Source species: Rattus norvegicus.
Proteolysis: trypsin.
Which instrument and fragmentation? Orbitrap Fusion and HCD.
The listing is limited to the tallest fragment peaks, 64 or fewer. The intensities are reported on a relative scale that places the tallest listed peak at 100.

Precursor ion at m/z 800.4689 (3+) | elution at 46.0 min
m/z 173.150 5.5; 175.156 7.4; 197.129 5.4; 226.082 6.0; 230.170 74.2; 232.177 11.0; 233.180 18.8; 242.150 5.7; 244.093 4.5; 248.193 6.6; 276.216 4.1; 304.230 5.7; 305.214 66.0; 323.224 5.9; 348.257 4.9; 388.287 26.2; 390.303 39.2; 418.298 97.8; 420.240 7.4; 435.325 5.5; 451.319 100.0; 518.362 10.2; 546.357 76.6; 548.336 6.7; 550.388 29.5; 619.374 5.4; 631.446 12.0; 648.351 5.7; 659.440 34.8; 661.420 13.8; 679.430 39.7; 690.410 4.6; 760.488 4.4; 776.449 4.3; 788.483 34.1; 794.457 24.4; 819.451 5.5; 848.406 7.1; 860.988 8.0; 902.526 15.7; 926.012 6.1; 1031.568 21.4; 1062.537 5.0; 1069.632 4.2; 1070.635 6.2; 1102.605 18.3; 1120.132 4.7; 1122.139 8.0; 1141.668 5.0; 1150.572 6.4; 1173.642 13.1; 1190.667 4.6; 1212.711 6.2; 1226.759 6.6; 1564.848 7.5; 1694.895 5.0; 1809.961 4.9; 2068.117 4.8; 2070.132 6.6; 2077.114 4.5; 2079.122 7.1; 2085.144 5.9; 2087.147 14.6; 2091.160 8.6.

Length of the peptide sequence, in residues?
A total of 13 residues.

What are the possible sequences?
[+304.2071]-LQIENEAAK[+304.2071]DEVK[+304.2071] (firm)

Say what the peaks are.
451.32 = y1+ +K[+304.2071], 550.39 = y2+ +V, 679.43 = y3+ +E, 794.46 = y4+ +D, 1226.76 = y5+ +K[+304.2071], 418.30 = b1+ +[+304.2071]-L, 546.36 = b2+ +Q, 659.44 = b3+ +I, 788.48 = b4+ +E, 902.53 = b5+ +N, 1031.57 = b6+ +E, 1102.61 = b7+ +A, 1173.64 = b8+ +A, 860.99 = b10++ +K[+304.2071]D, 661.42 = y3-H2O+, 776.45 = y4-H2O+, 390.30 = a1+, 518.36 = a2+, 631.45 = a3+, 760.49 = a4+, 226.08 = internal EN-H2O, 242.15 = internal QI, 244.09 = internal EN, 548.34 = internal K[+304.2071]D, 619.37 = internal AK[+304.2071]D, 690.41 = internal AAK[+304.2071]D, 305.21 = whole tag

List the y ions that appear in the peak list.
y1, y2, y3, y4 and y5.

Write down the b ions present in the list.
b1, b2, b3, b4, b5, b6, b7, b8 and b10.